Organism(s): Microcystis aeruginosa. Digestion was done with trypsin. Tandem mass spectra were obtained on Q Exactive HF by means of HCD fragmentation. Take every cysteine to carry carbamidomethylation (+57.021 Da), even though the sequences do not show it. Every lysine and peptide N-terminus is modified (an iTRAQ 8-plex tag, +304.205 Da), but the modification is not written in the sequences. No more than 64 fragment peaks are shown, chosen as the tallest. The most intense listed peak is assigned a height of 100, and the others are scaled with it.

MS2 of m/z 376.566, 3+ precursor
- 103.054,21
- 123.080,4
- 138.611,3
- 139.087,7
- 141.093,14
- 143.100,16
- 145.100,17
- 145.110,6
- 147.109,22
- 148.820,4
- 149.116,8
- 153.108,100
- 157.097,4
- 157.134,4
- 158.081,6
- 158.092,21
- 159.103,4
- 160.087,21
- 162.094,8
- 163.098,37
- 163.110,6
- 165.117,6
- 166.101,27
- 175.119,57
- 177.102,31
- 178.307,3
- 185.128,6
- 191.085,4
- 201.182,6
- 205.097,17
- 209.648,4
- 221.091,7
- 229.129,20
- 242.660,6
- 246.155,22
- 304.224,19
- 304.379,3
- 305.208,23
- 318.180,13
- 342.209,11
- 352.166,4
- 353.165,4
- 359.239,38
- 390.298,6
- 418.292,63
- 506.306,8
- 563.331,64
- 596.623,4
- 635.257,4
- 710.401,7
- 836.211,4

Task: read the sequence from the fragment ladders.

Precursor record: m/z 376.566 | charge 3+ | neutral mass 1126.676 Da.

With water plus a proton (19.018) as the starting point, the y ladder from the C-terminus reads:
y1 175.119: +156.101 = R
y2 246.155: +71.036 = A
y3 359.239: +113.084 = L/I
y4 506.306: +147.067 = F
y5 563.331: +57.025 = G
y6 710.401: +147.070 = F
From the end of the y ladder to the whole peptide (MH+): 417.28 = L/I with the terminal +304.21

Result: LFGFLAR, 1126.681 Da (calculated). These steps cannot tell L from I.

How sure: very strong
Peak identities: y1+ 175.119, y2+ 246.155, y3+ 359.239, y4+ 506.306, y5+ 563.331, y6+ 710.401, b1+ 418.292, y1-NH3+ 158.092, y2-NH3+ 229.129, y3-NH3+ 342.209, a1+ 390.298, internal GFL 318.180, internal FGF 352.166